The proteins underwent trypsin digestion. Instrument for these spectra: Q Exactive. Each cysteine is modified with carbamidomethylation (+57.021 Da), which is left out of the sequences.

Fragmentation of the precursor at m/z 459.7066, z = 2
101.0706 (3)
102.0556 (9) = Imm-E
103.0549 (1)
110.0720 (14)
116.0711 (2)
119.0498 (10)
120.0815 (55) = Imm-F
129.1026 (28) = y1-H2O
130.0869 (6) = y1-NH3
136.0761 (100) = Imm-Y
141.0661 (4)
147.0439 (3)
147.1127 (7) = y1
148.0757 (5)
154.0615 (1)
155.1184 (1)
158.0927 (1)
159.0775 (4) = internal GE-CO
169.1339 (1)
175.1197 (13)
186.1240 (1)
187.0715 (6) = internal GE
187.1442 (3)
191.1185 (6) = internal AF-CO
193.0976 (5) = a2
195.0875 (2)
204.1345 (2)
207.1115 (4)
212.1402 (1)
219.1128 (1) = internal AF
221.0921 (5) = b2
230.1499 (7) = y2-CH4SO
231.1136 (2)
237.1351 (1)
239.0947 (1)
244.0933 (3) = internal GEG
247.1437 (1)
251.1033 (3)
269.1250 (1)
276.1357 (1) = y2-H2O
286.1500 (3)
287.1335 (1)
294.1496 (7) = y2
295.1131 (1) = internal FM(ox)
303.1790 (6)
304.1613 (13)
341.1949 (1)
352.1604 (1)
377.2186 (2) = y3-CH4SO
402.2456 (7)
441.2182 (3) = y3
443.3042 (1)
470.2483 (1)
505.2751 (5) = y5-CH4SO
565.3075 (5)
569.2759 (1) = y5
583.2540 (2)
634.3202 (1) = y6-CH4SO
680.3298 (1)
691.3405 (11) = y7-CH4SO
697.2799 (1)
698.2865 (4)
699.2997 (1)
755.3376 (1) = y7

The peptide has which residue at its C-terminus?
Lysine, K.

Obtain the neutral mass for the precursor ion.
Mass (neutral) 917.399 Da, computed as (m/z − 1.00728) × 2.

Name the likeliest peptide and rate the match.
YGEGAFM(ox)K (confident)

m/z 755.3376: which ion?
It is y7 at m/z 755.3376: the last 7 residues (GEGAFMK), charge 1+.

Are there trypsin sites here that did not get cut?
No missed sites.

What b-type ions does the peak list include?
b2.